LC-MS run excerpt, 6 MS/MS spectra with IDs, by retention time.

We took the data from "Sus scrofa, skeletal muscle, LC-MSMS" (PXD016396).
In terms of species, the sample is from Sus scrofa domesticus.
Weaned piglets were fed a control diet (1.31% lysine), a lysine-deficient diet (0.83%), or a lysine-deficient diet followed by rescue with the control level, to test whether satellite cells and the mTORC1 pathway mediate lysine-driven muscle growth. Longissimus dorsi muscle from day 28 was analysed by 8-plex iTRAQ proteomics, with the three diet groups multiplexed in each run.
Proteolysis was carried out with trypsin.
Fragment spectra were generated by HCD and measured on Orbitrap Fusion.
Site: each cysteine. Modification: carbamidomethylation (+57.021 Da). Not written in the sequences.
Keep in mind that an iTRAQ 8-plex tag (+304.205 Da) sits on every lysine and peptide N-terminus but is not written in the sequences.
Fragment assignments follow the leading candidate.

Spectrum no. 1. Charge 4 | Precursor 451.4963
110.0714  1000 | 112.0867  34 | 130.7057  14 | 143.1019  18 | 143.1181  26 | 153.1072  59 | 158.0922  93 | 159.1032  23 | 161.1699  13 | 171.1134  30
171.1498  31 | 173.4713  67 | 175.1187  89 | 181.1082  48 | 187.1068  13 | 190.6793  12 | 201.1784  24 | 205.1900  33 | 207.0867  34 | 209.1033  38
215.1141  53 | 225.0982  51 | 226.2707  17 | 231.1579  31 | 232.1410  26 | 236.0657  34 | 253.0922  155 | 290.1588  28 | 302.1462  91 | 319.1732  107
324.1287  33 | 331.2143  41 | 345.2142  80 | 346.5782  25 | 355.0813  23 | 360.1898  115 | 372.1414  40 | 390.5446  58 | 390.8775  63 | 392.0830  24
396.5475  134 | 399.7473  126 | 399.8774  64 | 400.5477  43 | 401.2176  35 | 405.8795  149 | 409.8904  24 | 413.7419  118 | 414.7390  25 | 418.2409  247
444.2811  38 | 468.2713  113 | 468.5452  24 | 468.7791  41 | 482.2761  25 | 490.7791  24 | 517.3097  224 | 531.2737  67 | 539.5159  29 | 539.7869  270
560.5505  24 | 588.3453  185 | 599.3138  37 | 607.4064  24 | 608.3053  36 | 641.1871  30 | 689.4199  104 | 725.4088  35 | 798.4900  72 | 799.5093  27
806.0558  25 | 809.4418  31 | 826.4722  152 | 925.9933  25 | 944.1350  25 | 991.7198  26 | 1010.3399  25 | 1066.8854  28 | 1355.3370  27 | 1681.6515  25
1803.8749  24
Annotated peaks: 110.0714 is Imm-H | 112.0867 is Imm-R-NH3 | 143.1181 is AV-CO internal | 158.0922 is y(1)-NH3 | 171.1134 is AV internal | 175.1187 is y(1) | 181.1082 is HA-CO internal | 187.1068 is VS internal | 209.1033 is HA internal | 215.1141 is y(2)-NH3 | 225.0982 is HD-CO internal | 231.1579 is b(1)^2 | 232.1410 is y(2) | 253.0922 is HD internal | 302.1462 is y(3)-NH3 | 319.1732 is y(3) | 324.1287 is DHA internal | 345.2142 is b(3)^2 | 360.1898 is b(6)^3 | 401.2176 is y(4)-NH3 | 405.8795 is b(7)^3 | 413.7419 is b(4)^2 | 418.2409 is y(4) | 482.2761 is b(5)^2 | 517.3097 is y(5) | 531.2737 is b(6)-NH3^2 | 539.7869 is b(6)^2 | 588.3453 is y(6) | 599.3138 is b(7)-H2O^2 | 689.4199 is b(3) | 725.4088 is y(7) | 798.4900 is a(4) | 809.4418 is b(4)-NH3 | 826.4722 is b(4)
Best hit: RVEHHDHAVVSGR
Confidence: 0.99
Modifications: only the fixed ones
Bonds covered: 11 of 12
Precursor neutral mass: 1801.956 Da
Stretches of unproven order: V2-E3

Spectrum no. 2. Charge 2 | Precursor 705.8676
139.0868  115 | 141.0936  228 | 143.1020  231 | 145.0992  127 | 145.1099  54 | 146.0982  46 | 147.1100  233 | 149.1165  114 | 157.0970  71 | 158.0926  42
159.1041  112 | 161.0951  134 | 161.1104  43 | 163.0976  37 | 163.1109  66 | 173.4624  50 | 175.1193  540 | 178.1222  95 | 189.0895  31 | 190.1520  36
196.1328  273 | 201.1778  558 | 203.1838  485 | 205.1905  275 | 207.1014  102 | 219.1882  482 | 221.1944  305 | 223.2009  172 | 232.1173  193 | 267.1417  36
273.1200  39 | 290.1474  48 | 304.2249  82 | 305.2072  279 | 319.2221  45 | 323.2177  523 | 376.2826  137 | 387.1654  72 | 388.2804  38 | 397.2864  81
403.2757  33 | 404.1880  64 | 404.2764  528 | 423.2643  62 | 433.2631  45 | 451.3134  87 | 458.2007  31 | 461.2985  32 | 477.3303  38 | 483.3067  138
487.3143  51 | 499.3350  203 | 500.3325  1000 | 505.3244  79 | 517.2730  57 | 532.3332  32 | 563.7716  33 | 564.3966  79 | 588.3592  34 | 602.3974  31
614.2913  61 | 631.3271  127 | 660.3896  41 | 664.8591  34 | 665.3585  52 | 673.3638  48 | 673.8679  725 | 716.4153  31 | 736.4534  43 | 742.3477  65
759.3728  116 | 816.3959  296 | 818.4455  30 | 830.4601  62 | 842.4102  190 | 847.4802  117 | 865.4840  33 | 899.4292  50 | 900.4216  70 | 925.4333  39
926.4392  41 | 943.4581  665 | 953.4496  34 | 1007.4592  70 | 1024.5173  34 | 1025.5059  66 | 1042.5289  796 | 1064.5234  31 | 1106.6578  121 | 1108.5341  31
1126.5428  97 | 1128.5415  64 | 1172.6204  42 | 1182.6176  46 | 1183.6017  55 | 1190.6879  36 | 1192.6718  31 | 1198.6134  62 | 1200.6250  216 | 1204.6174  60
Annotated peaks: 158.0926 is y(1)-NH3 | 175.1193 is y(1) | 273.1200 is y(2)-NH3 | 290.1474 is y(2) | 376.2826 is a(1) | 387.1654 is y(3)-NH3 | 404.1880 is y(3) | 404.2764 is b(1) | 477.3303 is a(2) | 487.3143 is b(2)-H2O | 505.3244 is b(2) | 517.2730 is y(4) | 614.2913 is y(5)-NH3 | 673.8679 is prec-CH4SO^2 | 742.3477 is y(6)-NH3 | 759.3728 is y(6) | 842.4102 is y(7)-CH4SO | 943.4581 is y(8)-CH4SO | 1007.4592 is y(8) | 1172.6204 is b(8)-CH4SO
Best hit: VTM[+15.9949]QNLNDR
Confidence: 0.99
Modifications: oxidation on M3
Bonds covered: 7 of 8
Precursor neutral mass: 1409.721 Da
Stretches of unproven order: Q4-N5

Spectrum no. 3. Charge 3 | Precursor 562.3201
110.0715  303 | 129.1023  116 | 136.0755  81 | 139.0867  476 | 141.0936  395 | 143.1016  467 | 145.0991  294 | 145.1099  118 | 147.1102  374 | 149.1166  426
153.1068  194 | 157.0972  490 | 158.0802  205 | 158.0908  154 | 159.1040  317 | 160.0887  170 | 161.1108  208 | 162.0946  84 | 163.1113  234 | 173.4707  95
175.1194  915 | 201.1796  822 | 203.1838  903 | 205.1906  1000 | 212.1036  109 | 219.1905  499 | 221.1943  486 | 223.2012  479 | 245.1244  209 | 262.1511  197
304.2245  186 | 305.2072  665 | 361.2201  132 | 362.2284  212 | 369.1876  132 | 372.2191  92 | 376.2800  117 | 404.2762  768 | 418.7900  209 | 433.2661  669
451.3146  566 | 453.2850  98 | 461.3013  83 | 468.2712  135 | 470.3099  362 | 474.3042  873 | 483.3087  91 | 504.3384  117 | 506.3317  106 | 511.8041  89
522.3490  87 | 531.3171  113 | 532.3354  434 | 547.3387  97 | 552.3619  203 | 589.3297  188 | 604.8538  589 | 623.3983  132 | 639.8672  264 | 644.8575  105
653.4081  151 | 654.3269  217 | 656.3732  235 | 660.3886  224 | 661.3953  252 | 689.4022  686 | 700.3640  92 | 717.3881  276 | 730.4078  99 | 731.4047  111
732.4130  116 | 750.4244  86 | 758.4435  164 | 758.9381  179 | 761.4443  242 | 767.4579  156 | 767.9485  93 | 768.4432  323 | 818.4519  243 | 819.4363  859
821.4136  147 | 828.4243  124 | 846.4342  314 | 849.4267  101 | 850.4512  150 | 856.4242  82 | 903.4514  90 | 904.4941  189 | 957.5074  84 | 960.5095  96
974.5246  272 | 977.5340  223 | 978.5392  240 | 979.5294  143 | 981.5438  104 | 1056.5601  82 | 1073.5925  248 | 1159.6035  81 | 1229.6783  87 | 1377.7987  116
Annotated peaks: 362.2284 is b(1) | 433.2661 is b(2) | 451.3146 is y(1) | 504.3384 is a(3) | 532.3354 is b(3) | 552.3619 is y(2) | 653.4081 is y(3) | 660.3886 is b(4) | 750.4244 is y(4)-H2O | 761.4443 is b(5) | 768.4432 is y(4) | 818.4519 is b(6)
Best hit: GAVQTGVDTTK
Confidence: 0.90
Modifications: only the fixed ones
Bonds covered: 10 of 10
Precursor neutral mass: 1683.938 Da
Stretches of unproven order: none

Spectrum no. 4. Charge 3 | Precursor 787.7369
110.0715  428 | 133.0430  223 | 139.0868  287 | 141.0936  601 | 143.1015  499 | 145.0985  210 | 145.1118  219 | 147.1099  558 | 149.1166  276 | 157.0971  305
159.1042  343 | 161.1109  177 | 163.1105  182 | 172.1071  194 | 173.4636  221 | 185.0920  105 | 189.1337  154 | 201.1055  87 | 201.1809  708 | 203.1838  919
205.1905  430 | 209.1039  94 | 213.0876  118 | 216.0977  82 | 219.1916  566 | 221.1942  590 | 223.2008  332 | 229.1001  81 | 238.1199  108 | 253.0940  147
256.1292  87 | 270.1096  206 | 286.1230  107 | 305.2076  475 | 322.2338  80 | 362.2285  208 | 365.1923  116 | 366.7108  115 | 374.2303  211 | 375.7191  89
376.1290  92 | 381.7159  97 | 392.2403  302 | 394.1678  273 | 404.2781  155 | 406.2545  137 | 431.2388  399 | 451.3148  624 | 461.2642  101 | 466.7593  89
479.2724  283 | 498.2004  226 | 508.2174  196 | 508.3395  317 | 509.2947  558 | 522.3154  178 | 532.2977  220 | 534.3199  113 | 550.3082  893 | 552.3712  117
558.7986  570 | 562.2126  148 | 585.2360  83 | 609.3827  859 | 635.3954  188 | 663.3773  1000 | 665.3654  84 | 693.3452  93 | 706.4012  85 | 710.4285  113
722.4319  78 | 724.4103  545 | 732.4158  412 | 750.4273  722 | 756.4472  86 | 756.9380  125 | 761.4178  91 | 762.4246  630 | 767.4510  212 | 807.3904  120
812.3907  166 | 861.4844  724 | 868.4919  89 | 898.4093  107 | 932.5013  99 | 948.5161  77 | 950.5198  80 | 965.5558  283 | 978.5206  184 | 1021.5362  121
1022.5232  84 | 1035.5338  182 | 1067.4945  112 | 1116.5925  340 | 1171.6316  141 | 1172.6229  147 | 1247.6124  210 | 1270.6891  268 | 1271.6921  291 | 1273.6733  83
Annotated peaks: 133.0430 is Imm-C(cam) | 305.2076 is whole tag | 375.7191 is y(5)-NH3^2 | 406.2545 is b(1) | 451.3148 is y(1) | 508.3395 is y(2) | 534.3199 is b(2) | 609.3827 is y(3) | 710.4285 is y(4) | 750.4273 is y(5)-NH3 | 762.4246 is b(4) | 767.4510 is y(5) | 861.4844 is b(5) | 868.4919 is y(6) | 948.5161 is y(7)-NH3 | 965.5558 is y(7) | 1021.5362 is b(6)
Best hit: TQEVVCTNCPTGTTGK
Confidence: 0.99
Modifications: only the fixed ones
Bonds covered: 12 of 15
Precursor neutral mass: 2360.189 Da
Stretches of unproven order: E3-V4, T7-C9

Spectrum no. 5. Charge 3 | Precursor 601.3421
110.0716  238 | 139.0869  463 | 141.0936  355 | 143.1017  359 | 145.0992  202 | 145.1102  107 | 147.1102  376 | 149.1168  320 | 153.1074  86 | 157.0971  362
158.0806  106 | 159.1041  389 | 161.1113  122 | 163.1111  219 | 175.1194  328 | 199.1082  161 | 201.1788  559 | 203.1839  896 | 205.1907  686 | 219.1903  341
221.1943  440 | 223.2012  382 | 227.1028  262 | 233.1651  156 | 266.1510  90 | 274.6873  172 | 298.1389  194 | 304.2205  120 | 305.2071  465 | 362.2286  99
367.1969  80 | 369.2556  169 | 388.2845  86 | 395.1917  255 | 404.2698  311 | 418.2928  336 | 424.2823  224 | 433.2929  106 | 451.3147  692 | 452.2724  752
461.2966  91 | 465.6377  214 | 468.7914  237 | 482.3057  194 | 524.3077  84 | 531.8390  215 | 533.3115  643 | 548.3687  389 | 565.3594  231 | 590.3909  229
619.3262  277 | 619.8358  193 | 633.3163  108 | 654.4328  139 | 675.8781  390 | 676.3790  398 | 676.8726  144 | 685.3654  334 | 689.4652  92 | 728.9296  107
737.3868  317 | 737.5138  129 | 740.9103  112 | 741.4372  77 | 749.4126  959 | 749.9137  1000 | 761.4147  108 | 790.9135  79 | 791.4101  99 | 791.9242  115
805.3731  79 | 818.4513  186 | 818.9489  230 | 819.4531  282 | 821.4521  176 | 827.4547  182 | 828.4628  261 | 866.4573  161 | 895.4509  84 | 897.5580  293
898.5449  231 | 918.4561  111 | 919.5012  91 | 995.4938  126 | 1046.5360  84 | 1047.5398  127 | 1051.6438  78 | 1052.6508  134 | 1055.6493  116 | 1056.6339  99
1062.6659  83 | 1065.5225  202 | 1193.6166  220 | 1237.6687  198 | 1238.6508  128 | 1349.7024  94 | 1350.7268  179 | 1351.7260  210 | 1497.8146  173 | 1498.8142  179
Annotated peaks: 404.2698 is y(4)^2 | 424.2823 is a(1) | 451.3147 is y(1) | 452.2724 is b(1) | 468.7914 is y(5)^2 | 524.3077 is y(6)-H2O^2 | 533.3115 is y(6)^2 | 565.3594 is b(2) | 590.3909 is y(2)-NH3 | 619.3262 is y(8)^2 | 675.8781 is y(9)^2 | 676.3790 is y(9)^2+i | 689.4652 is y(3)-NH3 | 866.4573 is b(5) | 995.4938 is b(6) | 1237.6687 is y(8) | 1350.7268 is y(9) | 1351.7260 is b(9)
Best hit: FLGDEETVRK
Confidence: 0.98
Modifications: only the fixed ones
Bonds covered: 6 of 9
Precursor neutral mass: 1801.004 Da
Stretches of unproven order: G3-D4, T7-R9

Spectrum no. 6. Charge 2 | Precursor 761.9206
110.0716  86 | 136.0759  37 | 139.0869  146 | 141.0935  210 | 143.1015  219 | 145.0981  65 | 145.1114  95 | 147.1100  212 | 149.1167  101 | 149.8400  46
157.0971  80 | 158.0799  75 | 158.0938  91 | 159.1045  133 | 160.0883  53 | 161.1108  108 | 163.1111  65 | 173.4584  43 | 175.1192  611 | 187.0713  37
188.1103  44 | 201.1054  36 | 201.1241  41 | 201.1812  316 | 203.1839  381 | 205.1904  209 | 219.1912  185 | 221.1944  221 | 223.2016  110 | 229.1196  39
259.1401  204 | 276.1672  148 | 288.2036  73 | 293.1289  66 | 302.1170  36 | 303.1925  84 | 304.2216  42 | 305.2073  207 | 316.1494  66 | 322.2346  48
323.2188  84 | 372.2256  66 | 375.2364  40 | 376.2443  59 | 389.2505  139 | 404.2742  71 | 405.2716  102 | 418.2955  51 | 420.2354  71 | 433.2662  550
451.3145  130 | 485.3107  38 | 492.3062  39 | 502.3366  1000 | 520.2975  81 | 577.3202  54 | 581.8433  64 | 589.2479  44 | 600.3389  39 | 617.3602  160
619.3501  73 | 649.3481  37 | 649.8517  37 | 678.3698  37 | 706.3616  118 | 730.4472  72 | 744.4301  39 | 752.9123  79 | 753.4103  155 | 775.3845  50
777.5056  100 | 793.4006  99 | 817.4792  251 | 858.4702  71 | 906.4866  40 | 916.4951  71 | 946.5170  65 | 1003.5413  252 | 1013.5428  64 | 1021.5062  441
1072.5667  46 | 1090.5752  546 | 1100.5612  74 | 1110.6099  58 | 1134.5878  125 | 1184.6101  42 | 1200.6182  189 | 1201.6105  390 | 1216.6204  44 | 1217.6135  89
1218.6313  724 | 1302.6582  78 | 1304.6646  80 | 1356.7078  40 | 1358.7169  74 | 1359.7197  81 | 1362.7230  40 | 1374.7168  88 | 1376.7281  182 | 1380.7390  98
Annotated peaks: 158.0938 is y(1)-NH3 | 175.1192 is y(1) | 187.0713 is GE internal | 201.1241 is SI internal | 229.1196 is ID internal | 259.1401 is y(2)-NH3 | 276.1672 is y(2) | 316.1494 is SID internal | 372.2256 is y(3)-NH3 | 389.2505 is y(3) | 405.2716 is a(1) | 433.2662 is b(1) | 485.3107 is y(4)-NH3 | 492.3062 is a(2) | 502.3366 is y(4) | 520.2975 is b(2) | 577.3202 is b(3) | 600.3389 is y(5)-NH3 | 617.3602 is y(5) | 678.3698 is a(4) | 706.3616 is b(4) | 730.4472 is y(6) | 752.9123 is prec-H2O^2 | 753.4103 is prec-NH3^2 | 775.3845 is b(5)-H2O | 793.4006 is b(5) | 817.4792 is y(7) | 906.4866 is b(6) | 946.5170 is y(8) | 1003.5413 is y(9) | 1021.5062 is b(7) | 1072.5667 is y(10)-H2O | 1090.5752 is y(10) | 1134.5878 is b(8)
Best hit: QSGESIDIITR
Confidence: 0.99
Modifications: only the fixed ones
Bonds covered: 10 of 10
Precursor neutral mass: 1521.827 Da
Stretches of unproven order: none